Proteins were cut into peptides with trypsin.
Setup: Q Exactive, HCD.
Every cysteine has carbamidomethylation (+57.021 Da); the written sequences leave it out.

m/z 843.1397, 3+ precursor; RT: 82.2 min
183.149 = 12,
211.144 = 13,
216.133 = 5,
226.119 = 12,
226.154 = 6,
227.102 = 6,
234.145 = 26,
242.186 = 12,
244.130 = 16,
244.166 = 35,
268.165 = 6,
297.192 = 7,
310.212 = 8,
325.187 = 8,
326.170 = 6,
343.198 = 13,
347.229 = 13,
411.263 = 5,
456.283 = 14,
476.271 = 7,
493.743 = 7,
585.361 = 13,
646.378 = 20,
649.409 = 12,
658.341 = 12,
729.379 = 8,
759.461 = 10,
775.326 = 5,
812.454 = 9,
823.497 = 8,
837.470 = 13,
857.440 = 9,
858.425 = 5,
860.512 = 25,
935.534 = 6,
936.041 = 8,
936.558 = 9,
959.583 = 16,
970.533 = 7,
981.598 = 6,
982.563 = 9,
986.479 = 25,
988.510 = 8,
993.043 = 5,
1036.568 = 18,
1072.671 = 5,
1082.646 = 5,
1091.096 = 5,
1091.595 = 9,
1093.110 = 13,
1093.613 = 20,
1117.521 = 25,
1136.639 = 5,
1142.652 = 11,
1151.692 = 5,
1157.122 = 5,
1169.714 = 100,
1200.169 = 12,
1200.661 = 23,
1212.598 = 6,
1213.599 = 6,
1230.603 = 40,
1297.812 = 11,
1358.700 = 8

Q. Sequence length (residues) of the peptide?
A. Peptide length = 23 residues.

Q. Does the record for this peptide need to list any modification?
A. No, nothing to report.

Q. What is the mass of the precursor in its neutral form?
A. Evaluating 3 × (m/z − 1.00728) gives 2526.397 Da.

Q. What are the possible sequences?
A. KDVLSDAQEMLKPLVTIGLEISK, probability 0.99

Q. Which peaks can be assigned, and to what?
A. 1169.714: y11+, 1230.603: b11+, 234.145: y2+, 1117.521: b10+, 986.479: b9+, 860.512: y8+, 1200.661: y22++ iso1, 1093.613: y20++ iso1, 646.378: y6+, 1036.568: y19++, 959.583: y9+, 244.130: b2+, 456.283: b4+, 585.361: y11++, 347.229: y3+, 1093.110: y20++, 211.144: internal PL, 343.198: b3+, 837.470: precursor-NH3+++, 183.149: internal PL-CO, 649.409: y12++, 226.119: b2-H2O+, 242.186: internal LK, 1200.169: y22++, 658.341: b6+, 1297.812: y12+, 1142.652: y21++, 759.461: y7+, 1091.595: b20++ iso1, 857.440: b8+, 936.041: y17++ iso1, 729.379: b7+, 310.212: internal PLV, 325.187: b3-H2O+, 1358.700: b12+, 476.271: y4+, 493.743: b9++, 935.534: y17++, 1213.599: b11-H2O+ iso1, 227.102: b2-NH3+, 326.170: b3-NH3+, 226.154: internal KP, 1212.598: b11-H2O+, 1072.671: y10+, 1091.096: b20++, 411.263: internal PLVT, 216.133: a2+

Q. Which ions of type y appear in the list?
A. y2, y3, y4, y6, y7, y8, y9, y10, y11, y12, y17, y19, y20, y21 and y22.

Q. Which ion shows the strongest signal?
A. The peak at m/z 1169.714 comes from y11+, that is, the last 11 residues (PLVTIGLEISK), charge 1+.